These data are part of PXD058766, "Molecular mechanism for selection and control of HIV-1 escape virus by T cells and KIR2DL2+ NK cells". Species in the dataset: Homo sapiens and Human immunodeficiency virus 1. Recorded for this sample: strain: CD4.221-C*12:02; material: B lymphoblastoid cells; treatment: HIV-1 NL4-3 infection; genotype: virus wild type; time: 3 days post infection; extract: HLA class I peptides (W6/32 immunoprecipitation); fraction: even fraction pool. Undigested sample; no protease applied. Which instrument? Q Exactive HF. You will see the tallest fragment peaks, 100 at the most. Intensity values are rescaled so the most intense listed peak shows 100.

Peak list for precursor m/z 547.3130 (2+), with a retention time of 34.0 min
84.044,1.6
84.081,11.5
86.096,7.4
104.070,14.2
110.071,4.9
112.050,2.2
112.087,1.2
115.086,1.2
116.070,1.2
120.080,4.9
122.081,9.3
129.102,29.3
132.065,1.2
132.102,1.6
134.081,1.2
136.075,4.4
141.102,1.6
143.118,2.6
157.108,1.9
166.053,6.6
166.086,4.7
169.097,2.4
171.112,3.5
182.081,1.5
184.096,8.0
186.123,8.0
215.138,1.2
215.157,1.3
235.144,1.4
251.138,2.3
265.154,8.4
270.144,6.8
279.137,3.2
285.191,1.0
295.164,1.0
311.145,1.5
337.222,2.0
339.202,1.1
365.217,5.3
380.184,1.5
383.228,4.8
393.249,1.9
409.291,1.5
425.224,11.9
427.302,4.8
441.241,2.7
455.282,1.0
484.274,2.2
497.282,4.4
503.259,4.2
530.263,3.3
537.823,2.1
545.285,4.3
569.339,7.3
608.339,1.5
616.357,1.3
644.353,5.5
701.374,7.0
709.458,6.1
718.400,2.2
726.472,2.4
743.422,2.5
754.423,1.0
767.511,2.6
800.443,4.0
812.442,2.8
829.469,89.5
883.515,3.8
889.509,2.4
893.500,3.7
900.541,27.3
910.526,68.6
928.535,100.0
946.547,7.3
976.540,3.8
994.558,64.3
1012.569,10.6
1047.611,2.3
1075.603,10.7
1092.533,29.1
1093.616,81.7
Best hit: RMKEVGKVF (99%)
Mods: none; Elemental formula: C49H84N14O12S; Theoretical neutral mass: 1092.6114 Da; Error: +0.1 ppm; Explained intensity: 55%; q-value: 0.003; Observed mass: 1092.611 Da
Identified fragments:
- 84.044: E-H2O immonium
- 84.081: K-NH3 immonium
- 112.087: R-NH3 immonium
- 120.080: F immonium
- 166.086: y1
- 265.154: y2
- 285.191: internal-VGK
- 393.249: y3
- 545.285: b4
- 616.357: a5
- 644.353: b5
- 701.374: b6
- 812.442: b7-NH3
- 829.469: b7
- 900.541: a8
- 910.526: b8-H2O
- 928.535: b8
- 1093.616: parent